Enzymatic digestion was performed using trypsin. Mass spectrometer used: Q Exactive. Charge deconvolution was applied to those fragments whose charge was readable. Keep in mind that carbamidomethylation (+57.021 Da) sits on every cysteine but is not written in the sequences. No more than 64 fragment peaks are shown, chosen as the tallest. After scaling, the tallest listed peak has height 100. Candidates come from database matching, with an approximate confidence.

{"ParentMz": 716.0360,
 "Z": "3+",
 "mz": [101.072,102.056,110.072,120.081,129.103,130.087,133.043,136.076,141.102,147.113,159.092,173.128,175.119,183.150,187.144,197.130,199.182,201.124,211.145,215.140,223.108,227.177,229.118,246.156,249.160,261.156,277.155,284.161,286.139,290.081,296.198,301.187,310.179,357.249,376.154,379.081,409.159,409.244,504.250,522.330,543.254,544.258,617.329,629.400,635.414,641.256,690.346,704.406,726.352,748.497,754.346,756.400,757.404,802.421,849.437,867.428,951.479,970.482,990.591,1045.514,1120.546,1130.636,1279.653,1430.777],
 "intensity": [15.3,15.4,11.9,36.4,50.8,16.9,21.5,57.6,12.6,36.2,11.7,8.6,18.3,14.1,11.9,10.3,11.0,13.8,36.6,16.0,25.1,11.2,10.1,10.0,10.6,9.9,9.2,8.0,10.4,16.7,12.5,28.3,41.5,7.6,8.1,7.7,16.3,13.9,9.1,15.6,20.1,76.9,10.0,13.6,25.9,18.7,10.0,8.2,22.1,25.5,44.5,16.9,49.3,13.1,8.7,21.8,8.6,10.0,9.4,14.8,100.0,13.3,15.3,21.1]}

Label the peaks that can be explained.
101.07	immonium Q
102.06	immonium E
129.10	y1-H2O+
130.09	y1-NH3+
133.04	immonium C(cam)
136.08	immonium Y
147.11	y1+
223.11	a2+
310.18	y2+
376.15	int(DM(ox)L)
409.24	y3+
504.25	int(KDM(ox)L)
522.33	y4+
635.41	y5+
641.26	b5+
690.35	b6-CH4SO+
726.35	a6+
748.50	y6+
754.35	b6+
867.43	b7+
990.59	y8+
1279.65	y10+

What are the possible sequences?
SYKDM(ox)LICENQLLLVYK [99%]